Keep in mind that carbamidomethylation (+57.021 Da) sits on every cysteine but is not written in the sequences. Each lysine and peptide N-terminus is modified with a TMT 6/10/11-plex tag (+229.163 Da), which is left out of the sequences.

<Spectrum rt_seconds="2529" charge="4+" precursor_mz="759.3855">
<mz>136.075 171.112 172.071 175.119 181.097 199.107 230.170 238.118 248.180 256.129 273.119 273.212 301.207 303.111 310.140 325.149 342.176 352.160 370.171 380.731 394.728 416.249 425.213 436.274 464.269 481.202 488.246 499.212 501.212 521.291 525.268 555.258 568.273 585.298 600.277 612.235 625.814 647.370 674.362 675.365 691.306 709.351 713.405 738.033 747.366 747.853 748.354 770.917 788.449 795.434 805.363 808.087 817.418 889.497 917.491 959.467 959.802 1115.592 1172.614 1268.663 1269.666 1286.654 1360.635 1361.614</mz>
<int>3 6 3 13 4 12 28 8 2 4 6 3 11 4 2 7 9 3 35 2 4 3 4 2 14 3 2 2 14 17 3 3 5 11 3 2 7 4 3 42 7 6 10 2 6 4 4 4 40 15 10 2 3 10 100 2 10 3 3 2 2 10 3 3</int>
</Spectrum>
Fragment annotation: y(1) (175.119), intact tag (230.170), b(1) (416.249), y(4) (488.246), y(5)-NH3 (568.273), y(5) (585.298), b(6)++ (625.814), b(3) (691.306), y(10)++ (713.405), b(12)+++ (747.366), b(8)++ (747.853), b(8)++ isotope (748.354), y(11)++ (770.917), y(7) (795.434), b(9)++ (805.363), b(14)+++ (817.418), y(16)++ (1172.614)
Proposed sequence: WCDKSDEDDWSKPLPPSER
Confidence in the match: 0.99
Modifications: only the fixed ones | Calculated monoisotopic mass: 3033.5111 Da | Share of listed intensity explained: 23% | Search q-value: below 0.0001 | From protein: ATP-dependent RNA helicase DDX3X (DDX3X, O00571) | Location: 127-145

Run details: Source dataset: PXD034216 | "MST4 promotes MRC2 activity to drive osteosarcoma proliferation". Sample from Homo sapiens. Recorded for this sample: strain: SaOS-2; material: osteosarcoma cells; tmt mix: MST4 overexpression and empty vector control, three replicates each. Peptides were generated by digestion with trypsin. MS2 spectra: HCD, acquired on Orbitrap Fusion.